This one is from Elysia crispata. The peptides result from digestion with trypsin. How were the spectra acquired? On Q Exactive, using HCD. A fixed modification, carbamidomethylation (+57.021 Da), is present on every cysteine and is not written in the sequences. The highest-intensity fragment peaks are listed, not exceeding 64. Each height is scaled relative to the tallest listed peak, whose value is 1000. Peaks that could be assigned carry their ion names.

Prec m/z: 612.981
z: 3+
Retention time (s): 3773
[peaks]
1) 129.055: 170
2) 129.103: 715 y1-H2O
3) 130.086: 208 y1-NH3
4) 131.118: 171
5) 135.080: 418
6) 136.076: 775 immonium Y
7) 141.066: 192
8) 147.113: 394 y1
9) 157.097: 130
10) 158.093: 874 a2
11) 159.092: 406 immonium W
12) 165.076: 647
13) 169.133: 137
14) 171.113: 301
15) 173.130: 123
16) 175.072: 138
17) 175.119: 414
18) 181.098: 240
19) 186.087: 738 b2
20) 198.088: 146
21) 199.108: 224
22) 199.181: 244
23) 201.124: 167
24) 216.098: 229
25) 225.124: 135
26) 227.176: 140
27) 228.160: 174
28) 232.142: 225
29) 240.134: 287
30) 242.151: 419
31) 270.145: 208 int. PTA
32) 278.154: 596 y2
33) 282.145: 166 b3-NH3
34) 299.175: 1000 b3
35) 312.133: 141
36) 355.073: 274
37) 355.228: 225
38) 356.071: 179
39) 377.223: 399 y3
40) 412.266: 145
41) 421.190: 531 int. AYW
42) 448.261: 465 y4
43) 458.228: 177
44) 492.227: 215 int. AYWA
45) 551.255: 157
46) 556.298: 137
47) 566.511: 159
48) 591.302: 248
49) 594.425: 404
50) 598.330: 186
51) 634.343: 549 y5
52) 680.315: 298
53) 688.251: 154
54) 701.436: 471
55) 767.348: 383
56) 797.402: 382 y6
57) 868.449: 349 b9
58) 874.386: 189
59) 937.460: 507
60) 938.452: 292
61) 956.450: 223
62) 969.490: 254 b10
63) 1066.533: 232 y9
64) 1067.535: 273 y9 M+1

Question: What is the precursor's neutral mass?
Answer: Subtract 1.00728 from the m/z and multiply the result by 3: 1835.921 Da.

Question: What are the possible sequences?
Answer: NAILQSGSPTAYWAVMK (firm)

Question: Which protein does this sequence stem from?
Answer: Carboxylesterase type B domain-containing protein (RRG08_015707, A0AAE1EGD1), residues 266 to 282.

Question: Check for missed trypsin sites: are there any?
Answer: Count: 0.

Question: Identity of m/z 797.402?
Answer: The peak at m/z 797.402 is the ion y6, which here means the last 6 residues (YWAVMK), charge 1+.

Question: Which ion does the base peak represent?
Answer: m/z 299.175 is b3: the first 3 residues (NAI), charge 1+.